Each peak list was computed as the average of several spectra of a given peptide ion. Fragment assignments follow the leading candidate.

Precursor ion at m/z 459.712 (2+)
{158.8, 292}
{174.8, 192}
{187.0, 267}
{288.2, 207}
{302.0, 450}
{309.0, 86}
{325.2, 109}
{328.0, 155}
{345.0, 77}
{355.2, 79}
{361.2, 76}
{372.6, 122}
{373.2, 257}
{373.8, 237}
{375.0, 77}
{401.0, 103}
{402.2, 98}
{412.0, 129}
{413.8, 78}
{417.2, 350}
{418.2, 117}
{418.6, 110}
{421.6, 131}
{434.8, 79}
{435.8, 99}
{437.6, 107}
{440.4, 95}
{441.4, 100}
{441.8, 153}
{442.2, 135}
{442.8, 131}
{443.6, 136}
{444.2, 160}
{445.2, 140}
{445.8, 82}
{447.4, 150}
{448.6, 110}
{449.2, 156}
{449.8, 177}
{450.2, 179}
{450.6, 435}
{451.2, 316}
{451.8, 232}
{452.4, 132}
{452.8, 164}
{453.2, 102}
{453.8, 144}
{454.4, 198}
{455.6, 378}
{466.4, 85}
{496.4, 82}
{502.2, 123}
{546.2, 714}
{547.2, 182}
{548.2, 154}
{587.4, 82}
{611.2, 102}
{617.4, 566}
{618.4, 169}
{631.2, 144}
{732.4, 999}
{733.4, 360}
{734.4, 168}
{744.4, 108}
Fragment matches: y2 (288.2) | y3 (417.2) | y4 (546.2) | y5 (617.4) | y6 (732.4) | b2 (187.0) | b3 (302.0) | b4 (373.2) | b5 (502.2) | b6 (631.2) | b7 (744.4) | b4-H2O (355.2) | a4 (345.0) | p-H2O^2+ (450.6) | y3 M+1 (418.2) | y4 M+1 (547.2) | y5 M+1 (618.4) | y6 M+1 (733.4)
Putative peptide: DADAEELR (very strong, 99%)
Theoretical neutral mass: 917.4090 Da
Explained intensity: 46%
Residues the ladder does not order: D1-A2

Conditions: The sample was obtained from Danio rerio. Fragmentation type: CID. Fragment m/z values are accurate only to about 0.5.